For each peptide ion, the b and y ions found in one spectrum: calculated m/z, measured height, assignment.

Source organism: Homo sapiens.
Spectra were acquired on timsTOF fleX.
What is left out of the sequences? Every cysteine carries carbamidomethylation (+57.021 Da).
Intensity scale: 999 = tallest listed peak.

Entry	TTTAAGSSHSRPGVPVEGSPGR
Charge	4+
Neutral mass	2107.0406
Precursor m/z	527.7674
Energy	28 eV
473.25 = 619 [y5] | 602.29 = 639 [y6] | 701.36 = 340 [y7] | 798.41 = 999 [y8] | 831.92 = 729 [y17^2+]

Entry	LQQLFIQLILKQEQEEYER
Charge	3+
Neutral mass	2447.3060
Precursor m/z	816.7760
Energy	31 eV
370.21 = 976 [b3] | 483.29 = 118 [b4] | 619.79 = 529 [y9^2+] | 630.36 = 165 [b5] | 725.31 = 717 [y5] |
798.48 = 764 [b13^2+] | 853.37 = 599 [y6] | 871.50 = 681 [b7] | 909.98 = 694 [y14^2+] | 983.52 = 764 [y15^2+] |
1040.06 = 999 [y16^2+] | 1104.09 = 752 [y17^2+] | 1466.91 = 517 [b12]

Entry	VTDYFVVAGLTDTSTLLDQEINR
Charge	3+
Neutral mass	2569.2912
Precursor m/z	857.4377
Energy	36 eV
289.16 = 596 [y2] | 402.25 = 482 [y3] | 444.23 = 894 [y7^2+] | 479.21 = 491 [b4] | 531.29 = 798 [y4] |
626.28 = 543 [b5] | 659.35 = 999 [y5] | 725.35 = 587 [b6] | 774.37 = 614 [y6] | 824.42 = 622 [b7] |
838.43 = 473 [y15^2+] | 887.46 = 938 [y7] | 895.46 = 692 [b8] | 923.48 = 473 [y17^2+] | 952.48 = 482 [b9] |
1000.54 = 473 [y8] | 1065.56 = 745 [b10] | 1101.59 = 701 [y9] | 1188.62 = 535 [y10] | 1281.64 = 210 [b12]

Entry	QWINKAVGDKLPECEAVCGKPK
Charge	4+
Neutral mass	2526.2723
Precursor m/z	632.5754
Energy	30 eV
244.17 = 397 [y2] | 315.15 = 540 [b2] | 344.69 = 363 [y6^2+] | 372.26 = 417 [y3] | 380.21 = 459 [y7^2+] |
428.23 = 575 [b3] | 429.28 = 910 [y4] | 444.73 = 684 [y8^2+] | 524.75 = 705 [y9^2+] | 589.27 = 862 [y10^2+] |
589.31 = 630 [y5] | 627.35 = 671 [b11^2+] | 637.80 = 979 [y11^2+] | 688.38 = 506 [y6] | 741.40 = 370 [b6] |
758.39 = 561 [y13^2+] | 759.42 = 322 [y7] | 815.90 = 465 [y14^2+] | 820.42 = 712 [b14^2+] | 844.41 = 465 [y15^2+] |
884.94 = 616 [b15^2+] | 888.46 = 315 [y8] | 893.94 = 931 [y16^2+] | 920.46 = 616 [b16^2+] | 929.46 = 588 [y17^2+] |
969.99 = 999 [b17^2+] | 993.51 = 410 [y18^2+] | 1012.52 = 404 [b9] | 1048.49 = 725 [y9] | 1078.52 = 753 [b19^2+] |
1274.59 = 390 [y11]

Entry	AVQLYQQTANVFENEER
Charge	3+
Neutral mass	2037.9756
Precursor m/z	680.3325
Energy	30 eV
412.18 = 719 [y6^2+] | 412.26 = 999 [b4] | 433.20 = 872 [y3] | 547.25 = 102 [y4] | 575.32 = 457 [b5] |
676.29 = 728 [y5] | 703.38 = 102 [b6] | 732.84 = 390 [y12^2+] | 814.37 = 745 [y13^2+] | 823.36 = 898 [y6] |
831.44 = 279 [b7] | 922.43 = 195 [y7] | 932.48 = 237 [b8] | 1036.47 = 457 [y8] | 1208.55 = 398 [y10] |
1216.63 = 229 [b11]

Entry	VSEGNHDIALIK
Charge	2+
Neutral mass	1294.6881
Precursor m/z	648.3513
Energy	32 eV
487.21 = 533 [b5] | 624.27 = 999 [b6] | 852.38 = 523 [b8] | 923.42 = 485 [b9] | 980.55 = 380 [y9] |
1036.51 = 266 [b10] | 1109.59 = 342 [y10] | 1196.63 = 771 [y11]

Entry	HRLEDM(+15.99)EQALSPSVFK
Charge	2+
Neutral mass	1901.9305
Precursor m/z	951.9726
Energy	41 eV
577.33 = 999 [y5] | 651.32 = 476 [b5] | 664.37 = 337 [y6] | 1105.59 = 337 [y10] | 1126.49 = 743 [b9] |
1239.58 = 116 [b10] | 1252.62 = 534 [y11]

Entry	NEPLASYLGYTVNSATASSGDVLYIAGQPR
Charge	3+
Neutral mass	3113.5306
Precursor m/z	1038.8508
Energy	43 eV
457.25 = 542 [y4] | 525.27 = 414 [b5] | 528.29 = 627 [y5] | 612.30 = 347 [b6] | 641.37 = 426 [y6] |
767.90 = 530 [y15^2+] | 775.36 = 347 [b7] | 804.44 = 999 [y7] | 888.45 = 79 [b8] | 917.52 = 384 [y8] |
1016.59 = 408 [y9] | 1108.53 = 335 [b10] | 1114.05 = 579 [y22^2+] | 1131.62 = 353 [y10] | 1188.64 = 299 [y11] |
1209.58 = 231 [b11] | 1275.67 = 335 [y12] | 1308.65 = 445 [b12] | 1433.74 = 366 [y14]

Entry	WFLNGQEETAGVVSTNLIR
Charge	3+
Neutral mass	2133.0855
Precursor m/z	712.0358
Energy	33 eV
288.20 = 340 [y2] | 334.15 = 361 [b2] | 401.29 = 351 [y3] | 401.74 = 558 [y7^2+] | 447.24 = 239 [b3] |
451.28 = 622 [y8^2+] | 515.31 = 452 [y10^2+] | 515.33 = 335 [y4] | 561.28 = 292 [b4] | 565.83 = 377 [y11^2+] |
616.38 = 266 [y5] | 618.30 = 388 [b5] | 703.41 = 999 [y6] | 746.36 = 250 [b6] | 802.48 = 824 [y7] |
875.40 = 213 [b7] | 901.55 = 574 [y8] | 958.57 = 436 [y9] | 1004.45 = 69 [b8] | 1029.61 = 255 [y10] |
1105.49 = 133 [b9] | 1130.65 = 154 [y11] | 1176.53 = 351 [b10] | 1233.55 = 446 [b11] | 1332.62 = 393 [b12]

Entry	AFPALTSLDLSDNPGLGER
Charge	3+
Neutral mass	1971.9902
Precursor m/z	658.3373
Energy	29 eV
314.67 = 969 [y6^2+] | 361.18 = 999 [y3] | 387.20 = 589 [b4] | 472.73 = 939 [y9^2+] | 474.27 = 729 [y4] |
531.29 = 569 [y5] | 586.78 = 999 [y11^2+] | 628.34 = 240 [y6] | 643.32 = 509 [y12^2+] | 737.36 = 699 [y14^2+] |
742.38 = 340 [y7] | 793.90 = 589 [y15^2+] | 801.45 = 849 [b8] | 857.41 = 749 [y8] | 877.95 = 829 [y17^2+] |
916.48 = 579 [b9] | 944.44 = 729 [y9] | 1029.56 = 460 [b10] | 1057.53 = 629 [y10] | 1172.55 = 300 [y11] |
1345.66 = 250 [b13] | 1372.67 = 110 [y13]

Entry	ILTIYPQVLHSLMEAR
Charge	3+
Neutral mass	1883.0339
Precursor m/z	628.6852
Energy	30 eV
328.22 = 350 [b3] | 422.21 = 255 [y7^2+] | 441.31 = 350 [b4] | 506.24 = 346 [y4] | 592.32 = 445 [y10^2+] |
604.37 = 177 [b5] | 619.32 = 208 [y5] | 640.84 = 718 [y11^2+] | 706.36 = 380 [y6] | 722.37 = 999 [y12^2+] |
778.92 = 398 [y13^2+] | 829.44 = 471 [y14^2+] | 843.41 = 320 [y7] | 885.98 = 264 [y15^2+] | 956.50 = 225 [y8] |
1055.57 = 117 [y9] | 1280.68 = 160 [y11] | 1443.74 = 91 [y12]

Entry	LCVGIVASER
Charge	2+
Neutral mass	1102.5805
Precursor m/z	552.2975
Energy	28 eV
274.12 = 522 [b2] | 373.19 = 455 [b3] | 391.19 = 268 [y3] | 430.21 = 410 [b4] | 462.23 = 403 [y4] |
543.30 = 999 [b5] | 561.30 = 790 [y5] | 674.38 = 947 [y6] | 731.40 = 887 [y7] | 830.47 = 917 [y8] |
990.50 = 216 [y9]

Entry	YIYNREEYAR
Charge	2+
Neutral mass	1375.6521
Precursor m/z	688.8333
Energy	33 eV
409.22 = 975 [y3] | 538.26 = 755 [y4] | 554.26 = 305 [b4] | 667.30 = 707 [y5] | 839.40 = 999 [b6] |
968.45 = 597 [b7] | 1131.51 = 670 [b8]

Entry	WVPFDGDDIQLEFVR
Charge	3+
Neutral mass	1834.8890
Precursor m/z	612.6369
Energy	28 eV
396.22 = 511 [y6^2+] | 421.26 = 354 [y3] | 452.77 = 621 [y7^2+] | 550.30 = 999 [y4] | 645.30 = 87 [b5] |
653.82 = 372 [y11^2+] | 663.38 = 354 [y5] | 775.88 = 761 [y13^2+] | 791.44 = 621 [y6] | 904.53 = 418 [y7] |
932.38 = 412 [b8] | 1045.46 = 331 [b9] | 1173.52 = 610 [b10] | 1306.63 = 64 [y11]